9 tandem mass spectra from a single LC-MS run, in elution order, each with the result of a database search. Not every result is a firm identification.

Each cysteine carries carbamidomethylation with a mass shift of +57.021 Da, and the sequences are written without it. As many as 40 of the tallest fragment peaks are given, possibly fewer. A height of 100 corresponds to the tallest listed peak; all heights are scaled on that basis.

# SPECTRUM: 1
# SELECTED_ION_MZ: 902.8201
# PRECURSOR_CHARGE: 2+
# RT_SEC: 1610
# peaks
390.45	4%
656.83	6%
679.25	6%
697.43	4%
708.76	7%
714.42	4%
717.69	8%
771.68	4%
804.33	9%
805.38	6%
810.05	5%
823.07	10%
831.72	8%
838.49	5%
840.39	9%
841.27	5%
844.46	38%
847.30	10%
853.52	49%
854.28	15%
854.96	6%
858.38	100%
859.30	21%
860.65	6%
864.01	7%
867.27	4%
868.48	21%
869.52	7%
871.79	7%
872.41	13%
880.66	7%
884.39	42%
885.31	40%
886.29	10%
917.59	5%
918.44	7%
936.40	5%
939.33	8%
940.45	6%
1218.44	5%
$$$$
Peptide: [Gln->pyro-Glu]-QCVSEDQQSDS[Phospho]ESSR
Confidence: 20%
Competing matches: [Gln->pyro-Glu]-QCVSEDQQSDSES[Phospho]SR [15%]; [Gln->pyro-Glu]-QCVSEDQQSDSESS[Phospho]R [15%]; [Gln->pyro-Glu]-QCVSEDQQS[Phospho]DSESSR [10%]
Too few site-determining ions to place the modification firmly.
Ion assignments (top candidate): 853.52: prec-H3PO4^2 | 847.30: y(7) | 717.69: y(12)^2 | 1218.44: y(10)

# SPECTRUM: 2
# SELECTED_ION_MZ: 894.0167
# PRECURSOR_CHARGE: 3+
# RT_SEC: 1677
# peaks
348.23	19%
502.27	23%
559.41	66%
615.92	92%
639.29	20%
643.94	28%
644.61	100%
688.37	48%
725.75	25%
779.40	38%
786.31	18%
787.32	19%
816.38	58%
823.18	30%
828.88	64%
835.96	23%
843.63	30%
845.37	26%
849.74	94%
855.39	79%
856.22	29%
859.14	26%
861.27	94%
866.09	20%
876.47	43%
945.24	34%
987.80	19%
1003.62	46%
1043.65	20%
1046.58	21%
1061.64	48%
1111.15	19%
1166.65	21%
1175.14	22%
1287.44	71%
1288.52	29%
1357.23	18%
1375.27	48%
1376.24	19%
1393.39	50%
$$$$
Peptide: ESDQSRS[Phospho]SS[Phospho]PTAGPSTEGAEGPEEK
Confidence: 25%
Competing matches: ESDQSRSS[Phospho]S[Phospho]PTAGPSTEGAEGPEEK [20%]; ESDQS[Phospho]RSSS[Phospho]PTAGPSTEGAEGPEEK [15%]; ES[Phospho]DQSRSSS[Phospho]PTAGPSTEGAEGPEEK [5%]
Too few site-determining ions to place the modification firmly.
Ion assignments (top candidate): 644.61: y(13)^2 | 861.27: prec-H3PO4^3 | 615.92: y(12)^2 | 1287.44: y(13) | 559.41: y(5) | 816.38: y(8) | 1393.39: b(12) | 1061.64: b(20)^2 | 688.37: y(6) | 945.24: y(9) | 1288.52: y(13)+i | 859.14: b(8)-H3PO4 or b(16)-H2O^2 | 725.75: b(13)^2 or b(14)-H3PO4^2 | 502.27: y(4) | 1175.14: y(22)^2 | 1046.58: y(10) | 987.80: b(19)-H2O^2 | 1111.15: y(21)^2

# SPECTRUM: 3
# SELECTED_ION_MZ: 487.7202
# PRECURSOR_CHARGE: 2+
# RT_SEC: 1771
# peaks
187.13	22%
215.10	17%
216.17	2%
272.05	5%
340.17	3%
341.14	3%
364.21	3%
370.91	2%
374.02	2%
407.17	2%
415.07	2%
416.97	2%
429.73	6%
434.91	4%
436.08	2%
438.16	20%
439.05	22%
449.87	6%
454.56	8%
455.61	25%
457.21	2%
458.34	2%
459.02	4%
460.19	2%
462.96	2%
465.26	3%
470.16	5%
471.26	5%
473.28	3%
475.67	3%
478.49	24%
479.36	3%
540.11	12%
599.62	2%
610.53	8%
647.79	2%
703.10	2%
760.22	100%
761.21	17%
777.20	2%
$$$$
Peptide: TIGYTS[Phospho]PR
Confidence: 95%
Precursor error: -1.2 ppm
Source protein: Inactive histone-lysine N-methyltransferase 2E (Kmt2e, Q3UG20)
Protein's organism: Mus musculus
Ion assignments: 760.22: y(6) | 478.49: prec-H2O^2 | 439.05: y(3) | 187.13: a(2) | 215.10: b(2) | 761.21: y(6)+i | 540.11: y(4) | 341.14: y(3)-H3PO4

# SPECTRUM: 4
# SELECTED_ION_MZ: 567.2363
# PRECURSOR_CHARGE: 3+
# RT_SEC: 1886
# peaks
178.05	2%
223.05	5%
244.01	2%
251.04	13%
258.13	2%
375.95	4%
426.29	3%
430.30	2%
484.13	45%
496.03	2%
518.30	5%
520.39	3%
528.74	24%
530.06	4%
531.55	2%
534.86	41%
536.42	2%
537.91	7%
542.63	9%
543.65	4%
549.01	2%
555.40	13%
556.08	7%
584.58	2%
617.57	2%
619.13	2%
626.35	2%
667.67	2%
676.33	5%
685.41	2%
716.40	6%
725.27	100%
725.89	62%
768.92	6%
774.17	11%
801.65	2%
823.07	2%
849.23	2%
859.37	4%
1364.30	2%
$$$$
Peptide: YSPTS[Phospho]PKYS[Phospho]PTSPK
Confidence: 40%
Competing matches: YSPTS[Phospho]PKYSPTS[Phospho]PK [35%]; YSPTS[Phospho]PKYSPT[Phospho]SPK [10%]; YSPTS[Phospho]PKY[Phospho]SPTSPK [5%]
Too few site-determining ions to place the modification firmly.
Source protein: DNA-directed RNA polymerase II subunit RPB1 (Polr2a, P08775)
Protein's organism: Mus musculus
Ion assignments (top candidate): 725.27: y(12)^2 | 484.13: y(12)^3 | 534.86: prec-H3PO4^3 | 251.04: b(2) | 542.63: y(9)^2 | 716.40: y(12)-H2O^2 | 223.05: a(2) | 518.30: b(5)-H3PO4 | 859.37: y(7) | 244.01: y(2) | 430.30: y(7)^2

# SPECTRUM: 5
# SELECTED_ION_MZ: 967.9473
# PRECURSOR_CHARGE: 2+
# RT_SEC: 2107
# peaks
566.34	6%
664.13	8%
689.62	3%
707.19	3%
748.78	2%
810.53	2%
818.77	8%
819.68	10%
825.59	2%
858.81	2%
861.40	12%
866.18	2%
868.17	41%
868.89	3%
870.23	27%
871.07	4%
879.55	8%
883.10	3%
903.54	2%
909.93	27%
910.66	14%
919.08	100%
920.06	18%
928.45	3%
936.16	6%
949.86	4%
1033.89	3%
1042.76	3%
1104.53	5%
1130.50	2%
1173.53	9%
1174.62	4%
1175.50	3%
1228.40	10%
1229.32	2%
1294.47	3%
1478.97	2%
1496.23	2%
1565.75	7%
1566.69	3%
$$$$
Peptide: TVPAAGPLPGRSS[Phospho]PAGS[Phospho]PR
Confidence: 95%
Competing matches: TVPAAGPLPGRS[Phospho]SPAGS[Phospho]PR [5%]
Too few site-determining ions to place the modification firmly.
Precursor error: -0.6 ppm
Source protein: non-specific serine/threonine protein kinase (Pak6, B2RWY1)
Protein's organism: Mus musculus
Ion assignments (top candidate): 919.08: prec-H3PO4^2 | 868.17: y(17)^2 or y(18)-H3PO4^2 | 861.40: b(10) | 819.68: y(16)^2 | 1228.40: y(11) | 1173.53: b(13)-H3PO4 | 664.13: y(6) | 1565.75: b(17)-H3PO4 | 1104.53: b(12) | 1174.62: b(13)-H3PO4+i | 707.19: b(8) | 858.81: y(17)-H2O^2 | 1229.32: y(11)+i | 1130.50: y(11)-H3PO4

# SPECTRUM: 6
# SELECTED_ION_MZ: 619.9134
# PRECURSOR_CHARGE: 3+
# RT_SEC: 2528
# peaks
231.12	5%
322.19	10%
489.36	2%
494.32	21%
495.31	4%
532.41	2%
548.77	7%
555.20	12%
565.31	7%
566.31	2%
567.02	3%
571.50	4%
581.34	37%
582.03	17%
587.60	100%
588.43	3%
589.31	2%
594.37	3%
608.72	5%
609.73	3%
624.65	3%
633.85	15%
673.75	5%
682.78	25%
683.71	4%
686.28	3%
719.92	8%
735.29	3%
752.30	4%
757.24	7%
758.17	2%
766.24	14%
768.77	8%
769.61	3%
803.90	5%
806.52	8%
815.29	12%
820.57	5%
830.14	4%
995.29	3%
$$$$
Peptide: SLERPSSS[Phospho]AS[Phospho]MAGDFR
Confidence: 20%
Competing matches: S[Phospho]LERPSSS[Phospho]ASMAGDFR [15%]; S[Phospho]LERPSSSAS[Phospho]MAGDFR [10%]; SLERPSS[Phospho]S[Phospho]ASMAGDFR [10%]
Too few site-determining ions to place the modification firmly.
Ion assignments (top candidate): 587.60: prec-H3PO4^3 | 581.34: b(10)^2 | 682.78: b(12)^2 | 494.32: y(4) | 633.85: b(12)-H3PO4^2 | 555.20: a(5) | 322.19: y(2) | 768.77: b(14)^2 | 719.92: b(14)-H3PO4^2 | 757.24: b(7) | 495.31: y(4)+i | 995.29: b(9) | 758.17: b(7)+i

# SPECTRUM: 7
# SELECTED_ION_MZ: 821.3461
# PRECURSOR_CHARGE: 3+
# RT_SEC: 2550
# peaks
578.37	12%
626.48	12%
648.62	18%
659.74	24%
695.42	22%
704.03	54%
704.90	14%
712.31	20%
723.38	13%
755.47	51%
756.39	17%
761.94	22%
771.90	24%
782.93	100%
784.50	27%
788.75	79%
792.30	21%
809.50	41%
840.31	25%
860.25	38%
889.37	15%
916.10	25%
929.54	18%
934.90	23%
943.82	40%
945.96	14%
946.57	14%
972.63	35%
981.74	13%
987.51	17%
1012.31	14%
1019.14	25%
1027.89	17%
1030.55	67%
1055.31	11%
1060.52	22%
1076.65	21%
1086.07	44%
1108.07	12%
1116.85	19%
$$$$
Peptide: SWESSS[Phospho]PVDRPELEAAS[Phospho]PTTR
Confidence: 55%
Competing matches: SWES[Phospho]SSPVDRPELEAAS[Phospho]PTTR [15%]; SWESS[Phospho]SPVDRPELEAAS[Phospho]PTTR [5%]; S[Phospho]WESSSPVDRPELEAAS[Phospho]PTTR [5%]
Too few site-determining ions to place the modification firmly.
Source protein: Zinc finger C3HC-type protein 1 (Zc3hc1, Q80YV2)
Protein's organism: Mus musculus
Ion assignments (top candidate): 788.75: prec-H3PO4^3 | 1030.55: y(18)^2 | 943.82: y(16)^2 | 860.25: y(15)^2 | 840.31: b(14)^2 | 761.94: y(13)^2 | 712.31: y(6) | 945.96: b(17)-H3PO4^2 | 626.48: y(11)^2 | 1055.31: b(9)

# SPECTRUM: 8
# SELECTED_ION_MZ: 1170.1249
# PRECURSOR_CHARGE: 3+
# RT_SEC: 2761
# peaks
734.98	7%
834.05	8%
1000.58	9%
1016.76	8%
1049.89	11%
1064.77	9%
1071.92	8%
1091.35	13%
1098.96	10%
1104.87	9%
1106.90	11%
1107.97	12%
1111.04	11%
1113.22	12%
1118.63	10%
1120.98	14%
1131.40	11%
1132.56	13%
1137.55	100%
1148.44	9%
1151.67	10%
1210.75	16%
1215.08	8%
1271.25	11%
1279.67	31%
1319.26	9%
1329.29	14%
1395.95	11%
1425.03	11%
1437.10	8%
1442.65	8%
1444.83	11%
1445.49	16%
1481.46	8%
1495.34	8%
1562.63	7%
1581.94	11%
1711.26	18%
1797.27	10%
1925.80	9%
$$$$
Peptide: SCSGEVTMLCSAGAGDKPEEDPVS[Phospho]S[Phospho]EESTGFK
Confidence: 20%
Competing matches: SCSGEVTMLCSAGAGDKPEEDPVS[Phospho]SEES[Phospho]TGFK [20%]; SCSGEVTMLCSAGAGDKPEEDPVSS[Phospho]EES[Phospho]TGFK [15%]; SCSGEVTMLCSAGAGDKPEEDPVSSEES[Phospho]T[Phospho]GFK [10%]
Too few site-determining ions to place the modification firmly.
Ion assignments (top candidate): 1137.55: prec-H3PO4^3 | 1279.67: y(24)-H3PO4^2 | 1711.26: y(31)^2 or b(17) | 1329.29: y(24)^2 | 1091.35: b(21)^2 | 1113.22: y(20)^2 | 1395.95: y(26)-H3PO4^2 | 1581.94: y(30)-H3PO4^2 | 1444.83: y(26)^2 | 1797.27: y(15) | 834.05: b(8)-H2O | 734.98: b(15)^2

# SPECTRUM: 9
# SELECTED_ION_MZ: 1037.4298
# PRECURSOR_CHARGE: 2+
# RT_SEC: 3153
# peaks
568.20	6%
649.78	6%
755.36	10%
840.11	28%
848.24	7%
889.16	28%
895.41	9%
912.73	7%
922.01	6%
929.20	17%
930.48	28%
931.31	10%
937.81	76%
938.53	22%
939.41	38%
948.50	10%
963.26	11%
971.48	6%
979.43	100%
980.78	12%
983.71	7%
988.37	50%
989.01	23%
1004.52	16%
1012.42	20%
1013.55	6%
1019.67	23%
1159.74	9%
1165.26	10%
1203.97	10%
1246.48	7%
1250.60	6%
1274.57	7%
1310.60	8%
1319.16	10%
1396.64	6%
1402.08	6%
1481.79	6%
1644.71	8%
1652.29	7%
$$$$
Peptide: AQPS[Phospho]SS[Phospho]EDELDSVFFKK
Confidence: 35%
Competing matches: AQPSS[Phospho]S[Phospho]EDELDSVFFKK [30%]; AQPS[Phospho]S[Phospho]SEDELDSVFFKK [20%]
Too few site-determining ions to place the modification firmly.
Source protein: Rho GTPase-activating protein 21 (Arhgap21, Q6DFV3)
Protein's organism: Mus musculus
Ion assignments (top candidate): 937.81: y(15)^2 | 988.37: prec-H3PO4^2 | 840.11: y(14)-H3PO4^2 | 889.16: y(14)^2 or y(15)-H3PO4^2 | 755.36: y(6) | 1319.16: b(11) | 1203.97: b(10) | 1652.29: b(14)

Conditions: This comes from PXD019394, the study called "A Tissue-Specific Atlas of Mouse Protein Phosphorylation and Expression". The specimen is from Mus musculus. Recorded for this sample: run type: fraction series; material: testis; extract: phosphopeptides, SCX-IMAC enrichment; fraction: 5. The enzyme used for digestion was trypsin. These are CID spectra acquired on LTQ Orbitrap. Fragments were measured at unit resolution, so match them within 0.5 m/z.